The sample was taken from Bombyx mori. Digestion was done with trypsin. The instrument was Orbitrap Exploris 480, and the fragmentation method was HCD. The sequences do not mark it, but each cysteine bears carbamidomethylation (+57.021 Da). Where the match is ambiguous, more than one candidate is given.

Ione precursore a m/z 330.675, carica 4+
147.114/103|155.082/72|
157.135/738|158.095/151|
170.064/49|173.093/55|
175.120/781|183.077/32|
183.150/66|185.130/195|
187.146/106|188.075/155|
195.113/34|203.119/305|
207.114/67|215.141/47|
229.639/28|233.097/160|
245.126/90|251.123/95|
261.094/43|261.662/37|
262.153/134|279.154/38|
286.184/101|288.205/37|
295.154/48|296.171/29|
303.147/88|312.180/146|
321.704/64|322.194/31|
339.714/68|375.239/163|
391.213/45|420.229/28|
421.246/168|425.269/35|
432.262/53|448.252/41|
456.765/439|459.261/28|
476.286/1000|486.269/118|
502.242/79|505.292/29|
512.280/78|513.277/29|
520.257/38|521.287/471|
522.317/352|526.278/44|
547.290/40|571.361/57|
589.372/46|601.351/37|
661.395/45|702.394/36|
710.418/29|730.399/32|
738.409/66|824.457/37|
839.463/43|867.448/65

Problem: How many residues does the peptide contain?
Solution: 10 residues long.

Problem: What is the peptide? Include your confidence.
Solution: FMEAYRPIHR
Chance of being right: 99%

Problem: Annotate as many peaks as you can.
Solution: y1 (175.120) | y8^2 (521.287) | y7^2 (456.765) | y4 (522.317) | y6^2 (421.246) | y1-NH3 (158.095) | y2 (312.180) | a2 (251.123) | y8-H2O^2 (512.280) | y5^2 (339.714) | y2-NH3 (295.154) | y5-NH3 (661.395) | internal AYR (391.213) | y7-NH3^2 (448.252) | internal EAYR (520.257) | y4^2 (261.662) | y6-NH3 (824.457) | y3 (425.269) | y4-NH3 (505.292)

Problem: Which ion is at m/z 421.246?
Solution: You are looking at y6^2 at m/z 421.246, which corresponds to the last 6 residues (YRPIHR), charge 2+.

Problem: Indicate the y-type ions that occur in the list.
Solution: y1, y2, y3, y4, y5, y6, y7 and y8.

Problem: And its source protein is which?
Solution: vesicle-fusing ATPase (ter94, Q2V0H5), residues 137 to 146.